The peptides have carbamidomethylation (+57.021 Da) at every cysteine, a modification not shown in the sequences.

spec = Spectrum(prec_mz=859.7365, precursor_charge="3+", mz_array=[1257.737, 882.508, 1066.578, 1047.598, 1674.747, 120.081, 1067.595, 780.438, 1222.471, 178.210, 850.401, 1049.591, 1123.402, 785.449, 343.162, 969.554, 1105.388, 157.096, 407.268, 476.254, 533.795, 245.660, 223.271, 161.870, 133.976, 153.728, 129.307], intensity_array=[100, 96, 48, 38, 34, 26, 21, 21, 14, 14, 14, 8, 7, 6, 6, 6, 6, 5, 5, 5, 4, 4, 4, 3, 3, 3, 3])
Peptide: AASDSDSSEDSAVFAAPSPPVLNQSK (good)
Mods: none
Elemental formula: C108H169N29O44
Monoisotopic mass: 2576.1878 Da
Mass error: -0.1 ppm
Explained intensity: 44%
Protein: LOW QUALITY PROTEIN: kinesin-like protein Klp61F (LOC113501832, A0A7E5WE16)
Location: 1055-1080
Protein's organism: Trichoplusia ni
Precursor neutral mass: 2576.188 Da
Ion assignments: y4 = 476.25 | y7 = 785.45 | y8 = 882.51 | y9 = 969.55 | y10 = 1066.58 | y10^2 = 533.80 | b12 = 1123.40 | b13 = 1222.47 | b12-H2O = 1105.39 | internal PPVL = 407.27 | imm(F) = 120.08

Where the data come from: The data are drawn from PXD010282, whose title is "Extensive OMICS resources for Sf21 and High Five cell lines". The study's record names Spodoptera frugiperda and Trichoplusia ni. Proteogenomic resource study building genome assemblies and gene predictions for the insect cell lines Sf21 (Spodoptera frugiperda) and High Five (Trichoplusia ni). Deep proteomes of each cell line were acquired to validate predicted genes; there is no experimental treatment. Peptides were generated by digestion with trypsin. Note that fragments of known charge are reported as if singly charged.